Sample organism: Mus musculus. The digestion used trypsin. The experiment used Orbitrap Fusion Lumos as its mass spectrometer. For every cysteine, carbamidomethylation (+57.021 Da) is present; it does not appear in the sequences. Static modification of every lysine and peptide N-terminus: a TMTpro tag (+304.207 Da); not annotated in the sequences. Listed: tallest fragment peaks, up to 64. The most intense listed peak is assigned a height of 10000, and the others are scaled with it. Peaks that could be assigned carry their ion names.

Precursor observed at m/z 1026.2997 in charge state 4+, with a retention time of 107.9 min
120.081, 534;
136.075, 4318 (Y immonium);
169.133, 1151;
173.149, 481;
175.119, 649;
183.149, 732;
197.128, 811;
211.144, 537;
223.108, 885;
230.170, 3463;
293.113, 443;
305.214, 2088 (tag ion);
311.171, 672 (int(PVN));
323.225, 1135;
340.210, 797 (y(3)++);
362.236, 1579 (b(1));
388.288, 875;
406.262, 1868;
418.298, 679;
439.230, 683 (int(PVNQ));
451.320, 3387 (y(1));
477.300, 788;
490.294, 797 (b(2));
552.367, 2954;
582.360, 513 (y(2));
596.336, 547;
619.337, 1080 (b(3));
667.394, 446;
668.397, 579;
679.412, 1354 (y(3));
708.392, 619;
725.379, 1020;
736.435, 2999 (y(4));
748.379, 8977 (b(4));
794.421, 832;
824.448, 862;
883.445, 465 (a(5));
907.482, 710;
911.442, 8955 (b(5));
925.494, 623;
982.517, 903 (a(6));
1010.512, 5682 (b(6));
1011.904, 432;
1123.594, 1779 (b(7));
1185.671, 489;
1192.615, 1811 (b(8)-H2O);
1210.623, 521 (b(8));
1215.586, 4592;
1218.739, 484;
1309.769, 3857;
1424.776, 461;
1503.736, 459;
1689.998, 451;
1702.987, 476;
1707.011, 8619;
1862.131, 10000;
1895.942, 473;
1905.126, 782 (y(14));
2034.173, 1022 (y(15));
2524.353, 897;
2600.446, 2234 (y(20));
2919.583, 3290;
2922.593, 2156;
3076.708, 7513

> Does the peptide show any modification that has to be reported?
No, none to report.

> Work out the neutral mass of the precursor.
Neutral mass: 4101.170 Da; formula: (m/z − 1.00728) × 4.

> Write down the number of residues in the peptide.
It has 30 residues.

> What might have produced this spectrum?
{"GQEEYVLSYEPVNQQEVNYTRPVIILGPMK": "99%"}

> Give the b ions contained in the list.
b1, b2, b3, b4, b5, b6, b7 and b8.

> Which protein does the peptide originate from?
Disks large homolog 1 (Dlg1, Q811D0), residues 696 to 725.